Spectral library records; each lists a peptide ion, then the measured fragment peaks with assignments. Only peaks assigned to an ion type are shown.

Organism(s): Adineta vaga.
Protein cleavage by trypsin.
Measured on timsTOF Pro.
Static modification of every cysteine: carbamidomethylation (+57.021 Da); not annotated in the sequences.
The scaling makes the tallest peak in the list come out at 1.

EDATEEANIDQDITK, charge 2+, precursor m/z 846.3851
m/z=248.160 | RelativeIntensity=0.11 | ion=y2
m/z=316.114 | RelativeIntensity=0.15 | ion=b3
m/z=399.153 | RelativeIntensity=0.19 | ion=b4-H2O
m/z=417.162 | RelativeIntensity=0.15 | ion=b4
m/z=476.273 | RelativeIntensity=0.27 | ion=y4
m/z=528.197 | RelativeIntensity=0.31 | ion=b5-H2O
m/z=546.207 | RelativeIntensity=0.29 | ion=b5
m/z=604.332 | RelativeIntensity=0.28 | ion=y5
m/z=657.237 | RelativeIntensity=0.18 | ion=b6-H2O
m/z=675.246 | RelativeIntensity=0.33 | ion=b6
m/z=719.357 | RelativeIntensity=0.67 | ion=y6
m/z=728.275 | RelativeIntensity=0.19 | ion=b7-H2O
m/z=746.282 | RelativeIntensity=0.36 | ion=b7
m/z=832.442 | RelativeIntensity=0.35 | ion=y7
m/z=860.327 | RelativeIntensity=0.17 | ion=b8
m/z=946.484 | RelativeIntensity=0.62 | ion=y8
m/z=955.400 | RelativeIntensity=0.14 | ion=b9-H2O
m/z=973.411 | RelativeIntensity=0.22 | ion=b9
m/z=1017.521 | RelativeIntensity=0.84 | ion=y9
m/z=1146.566 | RelativeIntensity=0.42 | ion=y10
m/z=1275.612 | RelativeIntensity=0.28 | ion=y11
m/z=1447.692 | RelativeIntensity=0.17 | ion=y13
m/z=1691.764 | RelativeIntensity=1.00 | ion=p
Assignment confidence: secure

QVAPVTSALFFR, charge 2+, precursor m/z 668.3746
m/z=228.133 | RelativeIntensity=0.05 | ion=b2
m/z=281.160 | RelativeIntensity=0.05 | ion=b3-H2O
m/z=379.199 | RelativeIntensity=0.06 | ion=b4-NH3
m/z=469.255 | RelativeIntensity=0.05 | ion=y3
m/z=519.293 | RelativeIntensity=0.13 | ion=y9++
m/z=519.795 | RelativeIntensity=0.16 | ion=y9++ iso1
m/z=554.808 | RelativeIntensity=0.10 | ion=y10++
m/z=582.340 | RelativeIntensity=0.12 | ion=y4
m/z=653.373 | RelativeIntensity=0.11 | ion=y5
m/z=740.409 | RelativeIntensity=0.32 | ion=y6
m/z=841.455 | RelativeIntensity=0.56 | ion=y7
m/z=940.520 | RelativeIntensity=0.16 | ion=y8
m/z=1037.579 | RelativeIntensity=1.00 | ion=y9
m/z=1108.614 | RelativeIntensity=0.66 | ion=y10
Assignment confidence: secure

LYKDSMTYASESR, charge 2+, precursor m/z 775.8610
m/z=249.160 | RelativeIntensity=0.02 | ion=a2
m/z=478.226 | RelativeIntensity=0.05 | ion=y4
m/z=502.262 | RelativeIntensity=0.01 | ion=b4-H2O
m/z=520.277 | RelativeIntensity=0.07 | ion=b4
m/z=549.266 | RelativeIntensity=0.06 | ion=y5
m/z=589.298 | RelativeIntensity=0.01 | ion=b5-H2O
m/z=607.312 | RelativeIntensity=0.01 | ion=b5
m/z=628.781 | RelativeIntensity=0.02 | ion=y11-H2O++
m/z=712.329 | RelativeIntensity=0.06 | ion=y6
m/z=719.326 | RelativeIntensity=0.07 | ion=y12++
m/z=738.355 | RelativeIntensity=0.05 | ion=b6
m/z=813.376 | RelativeIntensity=0.14 | ion=y7
m/z=839.400 | RelativeIntensity=0.02 | ion=b7
m/z=944.413 | RelativeIntensity=0.06 | ion=y8
m/z=1031.444 | RelativeIntensity=0.07 | ion=y9
m/z=1146.471 | RelativeIntensity=0.13 | ion=y10
m/z=1274.573 | RelativeIntensity=0.42 | ion=y11
m/z=1437.643 | RelativeIntensity=0.14 | ion=y12
m/z=1550.717 | RelativeIntensity=1.00 | ion=p
Assignment confidence: secure